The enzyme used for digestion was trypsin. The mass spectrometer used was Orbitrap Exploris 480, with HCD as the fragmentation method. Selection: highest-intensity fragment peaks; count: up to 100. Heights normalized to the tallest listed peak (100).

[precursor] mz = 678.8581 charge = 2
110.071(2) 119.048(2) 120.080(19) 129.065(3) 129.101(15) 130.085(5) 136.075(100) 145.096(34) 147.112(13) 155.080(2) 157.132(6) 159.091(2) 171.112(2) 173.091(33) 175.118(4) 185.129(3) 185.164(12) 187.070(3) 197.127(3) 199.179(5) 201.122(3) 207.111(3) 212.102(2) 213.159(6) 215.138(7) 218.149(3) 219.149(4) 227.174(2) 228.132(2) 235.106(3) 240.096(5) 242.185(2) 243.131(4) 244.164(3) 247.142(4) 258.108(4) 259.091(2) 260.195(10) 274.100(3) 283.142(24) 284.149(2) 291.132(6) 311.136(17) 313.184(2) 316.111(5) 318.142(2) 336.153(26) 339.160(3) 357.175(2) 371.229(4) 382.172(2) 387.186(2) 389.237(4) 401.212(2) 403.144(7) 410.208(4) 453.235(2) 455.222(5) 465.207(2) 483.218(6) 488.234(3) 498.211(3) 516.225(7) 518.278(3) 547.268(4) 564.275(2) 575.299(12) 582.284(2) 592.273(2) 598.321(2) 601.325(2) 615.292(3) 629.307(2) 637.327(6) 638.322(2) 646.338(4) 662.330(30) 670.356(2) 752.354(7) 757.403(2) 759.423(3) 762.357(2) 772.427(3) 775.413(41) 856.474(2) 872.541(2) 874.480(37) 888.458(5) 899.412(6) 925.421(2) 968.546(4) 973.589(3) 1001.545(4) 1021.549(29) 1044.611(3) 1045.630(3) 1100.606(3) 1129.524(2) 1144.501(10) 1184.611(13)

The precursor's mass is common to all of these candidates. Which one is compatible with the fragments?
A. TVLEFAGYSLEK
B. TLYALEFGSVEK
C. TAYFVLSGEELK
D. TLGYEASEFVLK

The answer is C. Looking at matched b and y ions, we get 3 for A, 2 for B, 14 for C and 4 for D.

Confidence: very strong, 99%
Annotation: 147.112: y1; 260.195: y2; 389.237: y3; 518.278: y4; 575.299: y5; 662.330: y6; 775.413: y7; 874.480: y8; 1021.549: y9; 1184.611: y10; 173.091: b2; 336.153: b3; 483.218: b4; 582.284: b5; 129.101: y1-H2O; 130.085: y1-NH3; 242.185: y2-H2O; 371.229: y3-H2O; 757.403: y7-H2O; 856.474: y8-H2O; 155.080: b2-H2O; 318.142: b3-H2O; 465.207: b4-H2O; 564.275: b5-H2O; 145.096: a2; 455.222: a4; 185.164: int(VL-CO); 187.070: int(GE); 201.122: int(LS); 207.111: int(AY-CO); 213.159: int(VL); 215.138: int(EL-CO); 219.149: int(FV-CO); 235.106: int(AY); 243.131: int(EL); 247.142: int(FV); 259.091: int(EE); 274.100: int(SGE); 283.142: int(YF-CO); 311.136: int(YF); 316.111: int(GEE); 382.172: int(AYF); 387.186: int(LSGE); 403.144: int(SGEE); 120.080: imm(F); 136.075: imm(Y)
Likely interfering peptide: EQVLEIVAEEAK (2+), giving 218.149: y2; 258.108: b2; 357.175: b3; 547.268: y5; 646.338: y6; 759.423: y7; 888.458: y8; 1001.545: y9; 1100.606: y10